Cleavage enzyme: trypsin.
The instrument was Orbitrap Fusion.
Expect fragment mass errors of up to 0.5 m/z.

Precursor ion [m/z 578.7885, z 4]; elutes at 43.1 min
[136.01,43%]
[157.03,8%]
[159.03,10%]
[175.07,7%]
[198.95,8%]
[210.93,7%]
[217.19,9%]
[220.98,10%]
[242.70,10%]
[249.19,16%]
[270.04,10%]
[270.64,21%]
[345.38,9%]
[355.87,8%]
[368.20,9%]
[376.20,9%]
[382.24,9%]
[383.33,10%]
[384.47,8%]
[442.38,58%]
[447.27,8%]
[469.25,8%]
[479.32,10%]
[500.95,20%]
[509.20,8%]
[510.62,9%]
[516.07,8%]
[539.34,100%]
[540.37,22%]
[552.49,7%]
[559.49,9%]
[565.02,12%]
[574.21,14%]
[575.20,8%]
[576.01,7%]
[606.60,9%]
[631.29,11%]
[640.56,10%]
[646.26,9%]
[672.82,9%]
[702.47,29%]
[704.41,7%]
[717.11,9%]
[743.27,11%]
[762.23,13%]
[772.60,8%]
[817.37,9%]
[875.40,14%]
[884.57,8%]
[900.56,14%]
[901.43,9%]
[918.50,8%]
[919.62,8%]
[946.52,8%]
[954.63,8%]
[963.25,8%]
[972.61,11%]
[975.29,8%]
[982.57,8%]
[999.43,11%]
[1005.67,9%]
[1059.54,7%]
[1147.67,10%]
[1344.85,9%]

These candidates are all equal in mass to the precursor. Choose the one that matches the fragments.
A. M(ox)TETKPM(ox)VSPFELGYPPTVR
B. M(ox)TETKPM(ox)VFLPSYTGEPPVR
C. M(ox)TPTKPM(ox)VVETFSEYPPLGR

M(ox)TPTKPM(ox)VVETFSEYPPLGR (C). b and y ions that find a matching peak: 6 for A, 6 for B and 13 for C.

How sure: 0.99
Explained peaks: y(1) (175.07); y(3) (345.38); y(4) (442.38); y(5) (539.34); y(6) (702.47); b(2) (249.19); b(4) (447.27); b(9)(2+) (509.20); b(10)-H2O(2+) (565.02); y(8)-H2O or b(8)-H2O (900.56); Y immonium (136.01); y(5)+i (540.37)